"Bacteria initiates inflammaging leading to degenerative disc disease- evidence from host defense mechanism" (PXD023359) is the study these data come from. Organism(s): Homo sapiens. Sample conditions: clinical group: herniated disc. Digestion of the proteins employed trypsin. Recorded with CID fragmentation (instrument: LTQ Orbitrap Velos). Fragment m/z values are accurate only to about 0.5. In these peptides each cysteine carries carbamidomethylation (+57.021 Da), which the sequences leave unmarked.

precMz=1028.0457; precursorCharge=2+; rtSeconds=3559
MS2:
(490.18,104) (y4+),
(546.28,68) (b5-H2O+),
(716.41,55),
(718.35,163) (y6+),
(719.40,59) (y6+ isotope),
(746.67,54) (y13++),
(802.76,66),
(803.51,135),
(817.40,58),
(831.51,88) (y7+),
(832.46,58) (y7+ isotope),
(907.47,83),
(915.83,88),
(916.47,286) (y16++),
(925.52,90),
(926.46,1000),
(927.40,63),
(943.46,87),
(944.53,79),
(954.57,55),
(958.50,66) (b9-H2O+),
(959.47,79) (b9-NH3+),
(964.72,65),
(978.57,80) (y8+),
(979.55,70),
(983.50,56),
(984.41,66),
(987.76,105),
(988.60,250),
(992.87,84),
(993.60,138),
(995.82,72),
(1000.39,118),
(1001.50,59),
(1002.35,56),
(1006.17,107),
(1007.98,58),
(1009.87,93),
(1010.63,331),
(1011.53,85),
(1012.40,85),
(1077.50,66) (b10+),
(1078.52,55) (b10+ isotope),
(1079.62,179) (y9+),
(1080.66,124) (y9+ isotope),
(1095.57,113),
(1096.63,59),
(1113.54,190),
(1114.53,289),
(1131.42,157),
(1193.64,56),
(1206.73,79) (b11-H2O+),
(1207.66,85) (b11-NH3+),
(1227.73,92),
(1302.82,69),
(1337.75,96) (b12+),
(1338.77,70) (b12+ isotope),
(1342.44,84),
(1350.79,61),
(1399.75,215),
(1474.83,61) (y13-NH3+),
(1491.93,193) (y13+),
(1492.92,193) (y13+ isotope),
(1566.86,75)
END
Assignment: [-17.0265]-QLPELPTTLTFIDISNNR
Conf.: 0.90
Formula: C92H147N23O30 | Mass error: +4.1 ppm | Matched intensity: 31% | Bonds covered: 7 of 17 | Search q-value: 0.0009 | Taxon: Homo sapiens